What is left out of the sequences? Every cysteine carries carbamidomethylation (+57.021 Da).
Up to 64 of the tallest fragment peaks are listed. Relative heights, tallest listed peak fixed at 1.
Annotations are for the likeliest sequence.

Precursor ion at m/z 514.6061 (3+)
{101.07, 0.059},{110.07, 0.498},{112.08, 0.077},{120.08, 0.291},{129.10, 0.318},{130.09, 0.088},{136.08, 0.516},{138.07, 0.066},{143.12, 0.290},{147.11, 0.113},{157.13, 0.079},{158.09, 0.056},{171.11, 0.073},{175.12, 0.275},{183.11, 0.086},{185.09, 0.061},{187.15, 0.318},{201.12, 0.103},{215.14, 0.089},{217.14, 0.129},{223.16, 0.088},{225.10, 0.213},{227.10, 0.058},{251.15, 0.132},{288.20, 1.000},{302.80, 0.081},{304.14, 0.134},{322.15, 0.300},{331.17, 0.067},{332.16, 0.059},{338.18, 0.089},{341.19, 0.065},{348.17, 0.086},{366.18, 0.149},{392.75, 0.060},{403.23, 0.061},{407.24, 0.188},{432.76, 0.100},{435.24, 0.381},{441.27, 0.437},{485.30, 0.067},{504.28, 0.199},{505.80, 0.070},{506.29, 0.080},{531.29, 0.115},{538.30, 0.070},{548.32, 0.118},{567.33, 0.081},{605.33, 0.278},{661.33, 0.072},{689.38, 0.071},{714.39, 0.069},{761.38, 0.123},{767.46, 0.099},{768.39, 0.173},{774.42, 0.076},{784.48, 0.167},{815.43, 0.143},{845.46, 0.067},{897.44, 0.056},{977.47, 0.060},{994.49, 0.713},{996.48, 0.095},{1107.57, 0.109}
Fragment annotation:
110.07 → Imm-H
136.08 → Imm-Y
158.09 → y1-NH3
175.12 → y1
185.09 → int. PS
223.16 → int. HL-CO
225.10 → int. SH
227.10 → int. PE
251.15 → int. HL
288.20 → y2
304.14 → int. PSH-H2O
322.15 → int. PSH
338.18 → int. SHL
403.23 → y3
407.24 → a4
435.24 → b4
504.28 → y4
548.32 → b5
605.33 → y5
661.33 → int. PSHLPE
768.39 → y6
774.42 → b7
897.44 → y7
977.47 → y8-NH3
994.49 → y8
1107.57 → y9
Peptide: IPSHLPEYTTDLR
Certainty: near certain
PTMs: none
Elemental formula: C69H108N18O22
Mass error: +5.1 ppm
Bond coverage: 9 of 12
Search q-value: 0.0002
Observed mass: 1540.796 Da
Residues whose order the peaks leave open: I1-H4

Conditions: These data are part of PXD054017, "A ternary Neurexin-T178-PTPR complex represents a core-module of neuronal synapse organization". Species listed for the study: Mus musculus and Rattus norvegicus. The digesting enzyme was trypsin. Fragmentation was done with HCD.